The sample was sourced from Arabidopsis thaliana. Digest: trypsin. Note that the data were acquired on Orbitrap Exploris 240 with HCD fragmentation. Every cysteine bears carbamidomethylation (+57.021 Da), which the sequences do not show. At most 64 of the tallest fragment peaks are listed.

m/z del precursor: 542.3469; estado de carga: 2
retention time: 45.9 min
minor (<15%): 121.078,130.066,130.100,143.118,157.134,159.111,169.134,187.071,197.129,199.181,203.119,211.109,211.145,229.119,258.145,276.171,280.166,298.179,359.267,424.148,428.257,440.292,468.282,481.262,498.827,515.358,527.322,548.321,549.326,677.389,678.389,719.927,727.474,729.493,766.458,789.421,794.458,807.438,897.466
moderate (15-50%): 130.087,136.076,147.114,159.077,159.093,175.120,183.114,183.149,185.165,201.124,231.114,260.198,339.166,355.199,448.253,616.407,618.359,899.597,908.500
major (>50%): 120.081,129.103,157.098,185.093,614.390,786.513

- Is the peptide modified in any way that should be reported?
  None to report.

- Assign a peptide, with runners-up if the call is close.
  {"SPIGITGVVLK": 0.99}

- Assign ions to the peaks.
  [(129.103, "y1-H2O"), (130.087, "y1-NH3"), (147.114, "y1"), (157.098, "a2"), (185.093, "b2"), (258.145, "int. TGV"), (260.198, "y2"), (280.166, "b3-H2O"), (298.179, "b3"), (355.199, "b4"), (359.267, "y3"), (440.292, "a5"), (468.282, "b5"), (498.827, "y10++"), (515.358, "y5"), (616.407, "y6"), (729.493, "y7"), (786.513, "y8"), (899.597, "y9")]

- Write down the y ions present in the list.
  y1, y2, y3, y5, y6, y7, y8, y9 and y10.

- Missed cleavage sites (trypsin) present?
  No missed sites.